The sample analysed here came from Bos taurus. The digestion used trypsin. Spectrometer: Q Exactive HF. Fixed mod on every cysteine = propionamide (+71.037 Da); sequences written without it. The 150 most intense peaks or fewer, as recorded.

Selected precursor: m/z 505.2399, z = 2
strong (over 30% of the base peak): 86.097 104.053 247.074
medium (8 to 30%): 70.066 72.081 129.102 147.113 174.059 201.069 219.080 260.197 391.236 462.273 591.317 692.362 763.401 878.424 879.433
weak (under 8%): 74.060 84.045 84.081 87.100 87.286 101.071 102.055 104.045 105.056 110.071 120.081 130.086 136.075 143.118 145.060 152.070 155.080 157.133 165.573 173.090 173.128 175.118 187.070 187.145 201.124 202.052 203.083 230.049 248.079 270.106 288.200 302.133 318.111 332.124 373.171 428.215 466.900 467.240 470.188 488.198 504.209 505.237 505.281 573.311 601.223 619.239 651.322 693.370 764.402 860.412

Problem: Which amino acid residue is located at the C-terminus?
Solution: K (lysine).

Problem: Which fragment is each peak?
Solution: y1 +K 147.113; y2 +I 260.197; y3 +M 391.236; y4 +A 462.273; y5 +E 591.317; y6 +T 692.362; y7 +A 763.401; y8 +D 878.424; b2 +MD 247.074; b3 +A 318.111; b6 +TEA 619.239; y1-H2O 129.102; y1-NH3 130.086; y5-H2O 573.311; y8-H2O 860.412; b6-H2O 601.223; a2 219.080; parent++ 505.237; int. AT-H2O 155.080; int. AT 173.090; int. DA 187.070; int. AM 203.083; int. ATE 302.133; int. EAM 332.124; int. ATEA 373.171; immonium T 74.060; immonium E-H2O 84.045; immonium K-NH3 84.081; immonium L/I 86.097; immonium E 102.055; immonium M 104.053; immonium L/I M+1 87.100; immonium M M+1 105.056; b2 M+1 248.079; y6 M+1 693.370; y7 M+1 764.402; y8 M+1 879.433

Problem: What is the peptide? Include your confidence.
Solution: MDATEAMIK
Reliability: near certain

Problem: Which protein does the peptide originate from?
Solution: Angiotensin-converting enzyme (ACE, P12820), residues 904 to 912.